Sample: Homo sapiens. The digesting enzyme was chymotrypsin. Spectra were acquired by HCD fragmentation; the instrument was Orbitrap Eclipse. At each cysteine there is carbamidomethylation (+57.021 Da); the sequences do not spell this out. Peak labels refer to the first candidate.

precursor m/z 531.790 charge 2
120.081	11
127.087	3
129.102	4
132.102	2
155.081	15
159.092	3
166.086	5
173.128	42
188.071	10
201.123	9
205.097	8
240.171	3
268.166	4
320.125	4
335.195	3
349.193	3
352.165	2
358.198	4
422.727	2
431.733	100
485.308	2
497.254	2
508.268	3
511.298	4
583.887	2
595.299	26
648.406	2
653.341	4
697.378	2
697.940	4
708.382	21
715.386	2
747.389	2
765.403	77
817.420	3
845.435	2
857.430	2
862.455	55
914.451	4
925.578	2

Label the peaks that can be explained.
431.733 = y7^2+ | 765.403 = y6 | 862.455 = y7 | 173.128 = a2 | 595.299 = y4 | 708.382 = y5 | 155.081 = internal PG | 120.081 = imm F | 201.123 = b2 | 166.086 = y1 | 268.166 = internal LPG | 511.298 = internal PGISR | 159.092 = imm W | 508.268 = y3 | 127.087 = internal PG-28 | 697.378 = internal PGISRW | 845.435 = y7-17 | 352.165 = y2 | 422.727 = y7-18^2+ | 747.389 = y6-18

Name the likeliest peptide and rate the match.
SLPGISRWF - 99%

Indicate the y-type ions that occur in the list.
y1, y2, y3, y4, y5, y6 and y7.

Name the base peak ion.
The peak at m/z 431.733 comes from y7^2+, that is, the last 7 residues (PGISRWF), charge 2+.

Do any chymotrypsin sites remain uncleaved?
1 skipped, after W8.